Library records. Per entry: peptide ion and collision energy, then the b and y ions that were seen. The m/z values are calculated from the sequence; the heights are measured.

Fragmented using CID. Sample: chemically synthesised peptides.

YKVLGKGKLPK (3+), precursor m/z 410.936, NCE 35
244.166=0.05 <y2> | 271.687=0.05 <y5^2+> | 292.166=0.24 <b2> | 345.221=0.11 <b6^2+>
357.250=0.05 <y3> | 364.245=0.14 <y7^2+> | 373.732=0.05 <b7^2+> | 391.234=0.14 <b3>
420.787=0.14 <y8^2+> | 437.779=0.05 <b8^2+> | 470.321=1.00 <y9^2+> | 485.345=0.05 <y4>
494.321=0.14 <b9^2+> | 504.318=0.05 <b4> | 534.369=0.30 <y10^2+> | 542.366=0.16 <y5>
561.340=0.03 <b5> | 689.434=0.05 <b6> | 727.482=0.05 <y7>

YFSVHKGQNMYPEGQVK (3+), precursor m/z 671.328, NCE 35
311.139=0.12 <b2> | 329.182=0.08 <y6^2+> | 374.240=0.01 <y3> | 398.171=0.06 <b3>
410.714=0.05 <y7^2+> | 431.261=0.11 <y4> | 531.262=0.03 <b9^2+> | 533.255=0.02 <y9^2+>
560.304=0.02 <y5> | 596.782=0.16 <b10^2+> | 625.795=0.01 <y11^2+> | 634.298=0.06 <b5>
657.357=0.85 <y6> | 689.843=0.12 <y12^2+> | 758.372=0.39 <y13^2+> | 762.393=0.03 <b6>
791.361=0.04 <b13^2+> | 807.906=0.13 <y14^2+> | 819.415=0.02 <b7> | 820.420=0.25 <y7>
851.422=1.00 <y15^2+> | 883.901=0.06 <b15^2+> | 924.957=0.09 <y16^2+> | 933.436=0.06 <b16^2+>
947.473=0.04 <b8> | 951.460=0.05 <y8> | 1065.503=0.03 <y9> | 1192.557=0.01 <b10>
1193.562=0.01 <y10> | 1250.583=0.02 <y11> | 1355.620=0.02 <b11>

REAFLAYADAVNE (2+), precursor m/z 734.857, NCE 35
262.103=0.21 <y2> | 286.151=0.02 <b2> | 357.188=0.05 <b3> | 361.172=0.06 <y3>
426.224=0.03 <b7^2+> | 432.209=0.05 <y4> | 461.743=0.03 <b8^2+> | 504.257=0.08 <b4>
519.256=0.14 <b9^2+> | 547.236=0.12 <y5> | 554.775=0.50 <b10^2+> | 604.309=0.29 <b11^2+>
617.341=0.25 <b5> | 618.273=0.34 <y6> | 661.330=0.16 <b12^2+> | 688.378=0.47 <b6>
781.336=0.30 <y7> | 851.441=0.61 <b7> | 852.373=0.40 <y8> | 922.478=0.35 <b8>
965.457=0.05 <y9> | 1037.505=0.19 <b9> | 1108.542=0.37 <b10> | 1112.526=0.02 <y10>
1207.611=1.00 <b11> | 1321.654=0.02 <b12>

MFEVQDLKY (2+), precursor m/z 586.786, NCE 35
182.081=0.15 <y1> | 279.116=0.38 <b2> | 310.176=0.29 <y2> | 408.159=0.34 <b3>
423.260=0.25 <y3> | 496.250=0.18 <b8^2+> | 507.227=0.22 <b4> | 521.266=0.08 <y8^2+>
538.287=0.22 <y4> | 635.286=0.15 <b5> | 666.346=0.37 <y5> | 750.313=0.23 <b6>
765.414=0.48 <y6> | 863.397=0.80 <b7> | 894.457=1.00 <y7> | 991.492=0.44 <b8>
1041.525=0.24 <y8>

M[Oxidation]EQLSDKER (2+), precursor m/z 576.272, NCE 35
175.119=0.11 <y1> | 277.085=0.16 <b2> | 304.162=0.11 <y2> | 405.144=0.42 <b3>
432.257=1.00 <y3> | 438.233=0.26 <y7^2+> | 502.754=0.11 <y8^2+> | 518.228=0.26 <b4>
547.283=0.26 <y4> | 605.260=0.05 <b5> | 634.315=0.84 <y5> | 720.287=0.42 <b6>
747.400=0.63 <y6> | 875.458=0.42 <y7> | 977.424=0.16 <b8> | 1004.501=0.11 <y8>